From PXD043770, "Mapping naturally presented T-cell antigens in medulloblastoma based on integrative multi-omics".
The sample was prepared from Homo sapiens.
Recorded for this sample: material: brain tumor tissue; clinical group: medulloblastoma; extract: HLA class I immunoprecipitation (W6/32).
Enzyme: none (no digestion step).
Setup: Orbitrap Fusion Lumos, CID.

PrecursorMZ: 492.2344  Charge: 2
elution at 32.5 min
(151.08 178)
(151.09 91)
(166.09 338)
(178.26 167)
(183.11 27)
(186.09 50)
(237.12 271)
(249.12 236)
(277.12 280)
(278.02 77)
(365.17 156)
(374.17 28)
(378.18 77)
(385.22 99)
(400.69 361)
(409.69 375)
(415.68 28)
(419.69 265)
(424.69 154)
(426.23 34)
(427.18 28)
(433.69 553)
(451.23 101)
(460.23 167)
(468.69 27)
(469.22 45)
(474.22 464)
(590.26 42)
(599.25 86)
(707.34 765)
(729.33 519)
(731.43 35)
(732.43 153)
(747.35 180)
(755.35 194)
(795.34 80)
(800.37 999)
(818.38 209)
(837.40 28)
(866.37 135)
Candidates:
1. EVRTGGM(+15.99)AF | 99%
PTMs: oxidation on M7
Calculated mass: 982.4542 Da
Protein match: Fatty acid synthase (FASN, P49327)
Taxon: Homo sapiens
Order not shown by the fragments: E1-V2, T4-M7
Fragment assignments:
mz,ion
166.09,y1
237.12,y2
365.17,b7-H2O 2+
374.17,b7 2+
378.18,y7 2+
385.22,b3
400.69,b8-H2O 2+
409.69,b8 2+
599.25,y6
729.33,b7-H2O
747.35,b7
755.35,y7
800.37,b8-H2O
818.38,b8